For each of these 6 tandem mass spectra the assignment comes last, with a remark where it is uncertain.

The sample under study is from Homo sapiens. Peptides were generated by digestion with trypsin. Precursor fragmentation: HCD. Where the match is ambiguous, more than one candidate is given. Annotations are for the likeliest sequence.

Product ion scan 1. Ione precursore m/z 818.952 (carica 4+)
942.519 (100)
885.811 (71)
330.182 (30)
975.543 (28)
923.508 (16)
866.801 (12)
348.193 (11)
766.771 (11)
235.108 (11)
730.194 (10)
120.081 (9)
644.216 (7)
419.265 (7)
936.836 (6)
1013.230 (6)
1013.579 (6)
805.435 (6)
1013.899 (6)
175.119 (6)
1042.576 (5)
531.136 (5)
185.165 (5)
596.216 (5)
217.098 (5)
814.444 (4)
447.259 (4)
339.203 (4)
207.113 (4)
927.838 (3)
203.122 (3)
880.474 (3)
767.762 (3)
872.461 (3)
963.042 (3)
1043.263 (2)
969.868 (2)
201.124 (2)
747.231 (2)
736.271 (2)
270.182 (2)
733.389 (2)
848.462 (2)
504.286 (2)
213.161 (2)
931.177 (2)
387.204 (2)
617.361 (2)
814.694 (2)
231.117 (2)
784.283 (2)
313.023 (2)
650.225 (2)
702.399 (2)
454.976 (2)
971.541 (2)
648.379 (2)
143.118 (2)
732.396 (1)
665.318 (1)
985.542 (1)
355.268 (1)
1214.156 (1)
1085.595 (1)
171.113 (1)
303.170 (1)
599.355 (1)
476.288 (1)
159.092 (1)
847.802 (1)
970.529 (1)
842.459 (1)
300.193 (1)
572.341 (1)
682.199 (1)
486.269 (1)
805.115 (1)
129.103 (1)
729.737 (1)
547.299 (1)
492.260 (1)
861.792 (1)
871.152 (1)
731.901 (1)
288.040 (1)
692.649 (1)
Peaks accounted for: 120.081 = imm(F), 143.118 = int(GI-CO), 159.092 = imm(W), 171.113 = int(GI), 175.119 = y1, 185.165 = int(LV-CO), 201.124 = int(SL), 207.113 = a2, 213.161 = int(LV), 217.098 = b2-H2O, 235.108 = b2, 270.182 = int(LVG), 300.193 = int(SLV), 330.182 = b3-H2O, 348.193 = b3, 419.265 = a4, 447.259 = b4, 476.288 = a5, 486.269 = b5-H2O, 504.286 = b5, 599.355 = b6-H2O, 617.361 = b6, 731.901 = y26⁴⁺, 766.771 = y19³⁺, 805.115 = y20³⁺, 814.444 = precursor-NH3⁴⁺, 814.694 = precursor-NH3⁴⁺+i, 847.802 = y21³⁺, 866.801 = y22³⁺, 872.461 = y6-NH3, 885.811 = y23³⁺, 923.508 = y24³⁺, 942.519 = y25³⁺, 963.042 = y16-NH3²⁺, 975.543 = y26³⁺, 985.542 = y7-NH3, 1013.230 = y27³⁺
Candidate sequences:
  FSLVGIGGQDLNEGNRTLTLALIWQLMRR selected as M+1 (90%)
Elemental formula: C145H239N43O41S

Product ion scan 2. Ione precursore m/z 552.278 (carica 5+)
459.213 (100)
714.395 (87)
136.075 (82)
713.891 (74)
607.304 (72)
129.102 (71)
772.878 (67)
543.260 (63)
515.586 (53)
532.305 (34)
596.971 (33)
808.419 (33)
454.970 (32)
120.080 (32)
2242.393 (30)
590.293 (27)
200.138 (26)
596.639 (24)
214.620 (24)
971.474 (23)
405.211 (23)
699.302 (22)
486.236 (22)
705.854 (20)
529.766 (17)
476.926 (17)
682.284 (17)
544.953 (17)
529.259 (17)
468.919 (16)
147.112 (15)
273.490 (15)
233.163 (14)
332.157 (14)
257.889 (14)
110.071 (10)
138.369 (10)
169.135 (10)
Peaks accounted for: 120.080 = imm(F), 129.102 = y1-H2O, 136.075 = imm(Y), 147.112 = y1, 200.138 = int(AK), 214.620 = b3²⁺, 332.157 = int(PSF), 405.211 = b10³⁺, 459.213 = b7²⁺, 486.236 = y7²⁺, 515.586 = b13³⁺, 532.305 = y4, 543.260 = b9²⁺, 607.304 = b10²⁺, 772.878 = b13²⁺, 808.419 = y6, 971.474 = y7
Candidate sequences:
  RRDETMQPAKPSFLEYFEQKEK (90%)
Elemental formula: C122H189N33O38S

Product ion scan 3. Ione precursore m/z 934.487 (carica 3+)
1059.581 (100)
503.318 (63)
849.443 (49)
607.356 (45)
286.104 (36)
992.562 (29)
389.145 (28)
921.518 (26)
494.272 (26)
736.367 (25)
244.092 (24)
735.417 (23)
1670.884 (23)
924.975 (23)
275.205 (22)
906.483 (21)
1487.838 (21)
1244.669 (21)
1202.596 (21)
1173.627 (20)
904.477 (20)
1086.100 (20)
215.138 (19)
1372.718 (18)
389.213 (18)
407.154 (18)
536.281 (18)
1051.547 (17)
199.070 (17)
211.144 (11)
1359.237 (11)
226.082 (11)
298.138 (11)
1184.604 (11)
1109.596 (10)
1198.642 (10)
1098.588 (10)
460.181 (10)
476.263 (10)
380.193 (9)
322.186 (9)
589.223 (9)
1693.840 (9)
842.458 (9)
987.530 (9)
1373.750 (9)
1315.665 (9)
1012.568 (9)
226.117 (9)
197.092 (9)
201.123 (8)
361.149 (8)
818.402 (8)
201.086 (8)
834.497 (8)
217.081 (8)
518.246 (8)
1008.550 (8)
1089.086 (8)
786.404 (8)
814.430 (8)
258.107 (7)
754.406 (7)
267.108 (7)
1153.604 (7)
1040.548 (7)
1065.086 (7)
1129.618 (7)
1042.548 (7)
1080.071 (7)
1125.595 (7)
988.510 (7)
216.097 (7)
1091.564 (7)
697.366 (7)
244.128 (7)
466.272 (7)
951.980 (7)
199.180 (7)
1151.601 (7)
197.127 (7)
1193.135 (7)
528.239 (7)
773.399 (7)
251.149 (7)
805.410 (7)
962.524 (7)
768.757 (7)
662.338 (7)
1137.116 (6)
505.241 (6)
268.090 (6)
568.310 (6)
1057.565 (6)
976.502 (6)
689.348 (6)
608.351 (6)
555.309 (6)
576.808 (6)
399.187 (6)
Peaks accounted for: 199.070 = b2-H2O, 201.123 = y2-NH3, 217.081 = b2, 286.104 = b3-H2O, 389.213 = y4, 399.187 = b4-H2O, 518.246 = b5, 536.281 = y5, 736.367 = y7, 805.410 = b15-H2O²⁺, 814.430 = b15²⁺, 849.443 = y8, 962.524 = y9, 976.502 = b18²⁺, 992.562 = y18²⁺, 1042.548 = y10-NH3, 1059.581 = y10, 1089.086 = b20-NH3²⁺, 1173.627 = y11, 1202.596 = b11, 1244.669 = y12, 1315.665 = b12, 1372.718 = y13
Candidate sequences:
  DTSITGELEKQLLQANPILEAFGNAK selected as M+1 (60%)
  DTSITGELEKQLLQ[Deamidated]ANPILEAFGNAK (25%)
  DTSITGELEKQ[Deamidated]LLQANPILEAFGNAK (5%)

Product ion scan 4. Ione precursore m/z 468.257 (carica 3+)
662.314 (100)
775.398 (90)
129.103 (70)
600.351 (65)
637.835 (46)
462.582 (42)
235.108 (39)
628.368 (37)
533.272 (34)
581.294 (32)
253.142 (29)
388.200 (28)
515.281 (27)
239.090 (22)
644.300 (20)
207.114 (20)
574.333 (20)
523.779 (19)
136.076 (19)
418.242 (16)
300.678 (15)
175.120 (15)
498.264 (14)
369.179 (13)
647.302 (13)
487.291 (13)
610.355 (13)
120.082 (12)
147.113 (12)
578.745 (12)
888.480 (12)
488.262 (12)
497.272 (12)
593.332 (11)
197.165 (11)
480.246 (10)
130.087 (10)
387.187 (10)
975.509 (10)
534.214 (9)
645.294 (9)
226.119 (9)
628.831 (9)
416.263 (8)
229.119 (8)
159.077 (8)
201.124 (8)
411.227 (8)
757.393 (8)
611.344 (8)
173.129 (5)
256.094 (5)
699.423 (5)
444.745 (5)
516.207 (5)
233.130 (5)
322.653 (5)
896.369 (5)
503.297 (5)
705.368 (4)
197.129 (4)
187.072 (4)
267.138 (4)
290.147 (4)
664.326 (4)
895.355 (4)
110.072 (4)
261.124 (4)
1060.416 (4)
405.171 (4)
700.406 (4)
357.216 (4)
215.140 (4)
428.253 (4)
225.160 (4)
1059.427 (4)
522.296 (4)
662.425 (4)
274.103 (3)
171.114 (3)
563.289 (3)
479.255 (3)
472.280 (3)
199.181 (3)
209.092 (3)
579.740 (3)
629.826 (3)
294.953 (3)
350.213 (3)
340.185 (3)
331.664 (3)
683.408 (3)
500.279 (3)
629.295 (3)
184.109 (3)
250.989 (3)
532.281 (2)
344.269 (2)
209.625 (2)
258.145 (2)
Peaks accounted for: 129.103 = y1-H2O, 130.087 = y1-NH3, 147.113 = y1, 159.077 = int(AS), 173.129 = int(SI-CO), 187.072 = int(DA), 201.124 = int(SI), 209.625 = y3²⁺, 225.160 = b2-NH3, 229.119 = int(LD), 256.094 = int(DAS-H2O), 258.145 = b5²⁺, 267.138 = y4²⁺, 274.103 = int(DAS), 322.653 = y5-H2O²⁺, 331.664 = y5²⁺, 340.185 = b3-NH3, 357.216 = b3, 387.187 = int(LDAS), 388.200 = y6²⁺, 411.227 = b4-NH3, 418.242 = y3, 428.253 = b4, 444.745 = y7²⁺, 462.582 = precursor-NH3³⁺, 479.255 = y8-H2O²⁺, 487.291 = a5, 488.262 = y8²⁺, 497.272 = b5-H2O, 498.264 = b5-NH3, 515.281 = b5, 516.207 = int(EDRD), 523.779 = y9²⁺, 533.272 = y4, 581.294 = y10²⁺, 610.355 = b6-H2O, 611.344 = b6-NH3, 628.368 = b6, 628.831 = b11²⁺, 637.835 = y11²⁺, 644.300 = y5-H2O, 662.314 = y5, 757.393 = y6-H2O, 775.398 = y6, 888.480 = y7, 975.509 = y8
Candidate sequences:
  KLDASILEDRDK (99%)
Elemental formula: C59H103N17O22

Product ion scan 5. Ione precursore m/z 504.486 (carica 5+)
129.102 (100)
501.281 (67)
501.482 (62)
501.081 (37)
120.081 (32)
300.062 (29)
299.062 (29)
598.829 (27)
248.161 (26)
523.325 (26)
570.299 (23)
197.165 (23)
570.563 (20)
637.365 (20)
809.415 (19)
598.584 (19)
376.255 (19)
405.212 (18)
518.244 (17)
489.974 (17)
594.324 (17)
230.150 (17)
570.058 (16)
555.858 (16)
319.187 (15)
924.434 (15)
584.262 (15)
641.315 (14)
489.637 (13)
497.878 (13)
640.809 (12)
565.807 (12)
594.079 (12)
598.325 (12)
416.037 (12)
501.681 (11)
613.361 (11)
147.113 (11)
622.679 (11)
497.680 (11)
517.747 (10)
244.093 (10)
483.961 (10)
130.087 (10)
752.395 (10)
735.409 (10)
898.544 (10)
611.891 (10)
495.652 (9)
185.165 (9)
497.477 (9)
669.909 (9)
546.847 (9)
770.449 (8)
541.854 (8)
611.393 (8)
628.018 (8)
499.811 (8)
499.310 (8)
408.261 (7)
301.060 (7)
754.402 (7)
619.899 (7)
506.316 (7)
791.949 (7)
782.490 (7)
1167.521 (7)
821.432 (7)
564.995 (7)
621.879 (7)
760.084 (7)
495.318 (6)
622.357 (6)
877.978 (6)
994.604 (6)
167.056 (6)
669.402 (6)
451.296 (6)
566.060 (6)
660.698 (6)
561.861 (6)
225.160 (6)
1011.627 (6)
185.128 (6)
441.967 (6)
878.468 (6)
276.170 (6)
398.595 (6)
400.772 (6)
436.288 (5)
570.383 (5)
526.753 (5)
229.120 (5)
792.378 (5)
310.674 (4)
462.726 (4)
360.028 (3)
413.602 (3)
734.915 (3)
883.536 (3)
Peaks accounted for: 120.081 = imm(F), 129.102 = y1-H2O, 130.087 = y1-NH3, 147.113 = y1, 225.160 = b2-NH3, 230.150 = y2-H2O, 248.161 = y2, 310.674 = y5-NH3²⁺, 319.187 = y5²⁺, 376.255 = y3, 405.212 = y7²⁺, 413.602 = b11³⁺, 451.296 = b12³⁺, 462.726 = y8²⁺, 489.637 = b13³⁺, 489.974 = b13³⁺+i, 501.081 = precursor-NH3⁵⁺, 501.281 = precursor-NH3⁵⁺+i, 501.482 = precursor-NH3⁵⁺+2i, 501.681 = precursor-NH3⁵⁺+3i, 506.316 = b9²⁺, 517.747 = y9-H2O²⁺, 518.244 = y9-NH3²⁺, 523.325 = y4, 526.753 = y9²⁺, 561.861 = b10-NH3²⁺, 584.262 = y10²⁺, 611.393 = b11-NH3²⁺, 611.891 = b11-NH3²⁺+i, 619.899 = b11²⁺, 628.018 = b17³⁺, 637.365 = y5, 640.809 = y11²⁺, 641.315 = y11²⁺+i, 752.395 = y6, 754.402 = y13²⁺, 792.378 = y7-NH3, 809.415 = y7, 924.434 = y8, 994.604 = b9-NH3, 1011.627 = b9, 1167.521 = y10
Candidate sequences:
  KIAVRLTQTKVIDQDGDNFKTK (99%)
Elemental formula: C110H188N32O35

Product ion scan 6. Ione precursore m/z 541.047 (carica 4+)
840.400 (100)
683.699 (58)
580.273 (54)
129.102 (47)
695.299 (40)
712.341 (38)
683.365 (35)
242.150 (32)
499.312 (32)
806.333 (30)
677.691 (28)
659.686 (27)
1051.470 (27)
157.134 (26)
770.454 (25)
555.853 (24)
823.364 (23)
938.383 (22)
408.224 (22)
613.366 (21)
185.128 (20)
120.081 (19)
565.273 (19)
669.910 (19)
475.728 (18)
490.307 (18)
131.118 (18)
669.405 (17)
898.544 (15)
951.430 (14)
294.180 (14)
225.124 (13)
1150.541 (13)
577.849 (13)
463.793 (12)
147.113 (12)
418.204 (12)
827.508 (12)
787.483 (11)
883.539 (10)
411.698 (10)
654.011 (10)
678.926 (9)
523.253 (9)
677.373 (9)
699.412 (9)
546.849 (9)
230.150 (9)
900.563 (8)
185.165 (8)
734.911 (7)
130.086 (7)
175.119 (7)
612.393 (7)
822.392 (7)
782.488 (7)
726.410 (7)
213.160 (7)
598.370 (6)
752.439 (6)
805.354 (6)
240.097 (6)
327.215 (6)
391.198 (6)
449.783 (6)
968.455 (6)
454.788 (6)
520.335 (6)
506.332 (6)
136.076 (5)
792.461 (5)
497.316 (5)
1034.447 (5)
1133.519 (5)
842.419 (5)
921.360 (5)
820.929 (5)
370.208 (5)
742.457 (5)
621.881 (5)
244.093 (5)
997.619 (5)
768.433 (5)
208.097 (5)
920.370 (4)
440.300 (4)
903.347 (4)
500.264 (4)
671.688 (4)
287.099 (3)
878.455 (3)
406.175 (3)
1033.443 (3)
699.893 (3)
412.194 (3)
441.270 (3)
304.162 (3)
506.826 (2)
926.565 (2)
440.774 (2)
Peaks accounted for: 120.081 = imm(F), 129.102 = y1-H2O, 130.086 = y1-NH3, 147.113 = y1, 157.134 = a2, 185.128 = b2, 287.099 = int(GDN), 294.180 = y2, 327.215 = int(AVR), 391.198 = y3-NH3, 408.224 = y3, 440.300 = b4, 497.316 = b9-H2O²⁺, 523.253 = y4, 546.849 = b10-H2O²⁺, 555.853 = b10²⁺, 580.273 = y5, 612.393 = b11²⁺, 659.686 = y17³⁺, 669.910 = b12²⁺, 683.365 = y18³⁺, 683.699 = y18³⁺+i, 695.299 = y6, 782.488 = b7, 805.354 = y7-H2O, 806.333 = y7-NH3, 823.364 = y7, 883.539 = b8, 920.370 = y8-H2O, 921.360 = y8-NH3, 938.383 = y8, 1034.447 = y9-NH3, 1051.470 = y9, 1133.519 = y10-NH3, 1150.541 = y10
Candidate sequences:
  IAVRLTQTKVIDQDGDNFK (99%)
Elemental formula: C94H157N27O31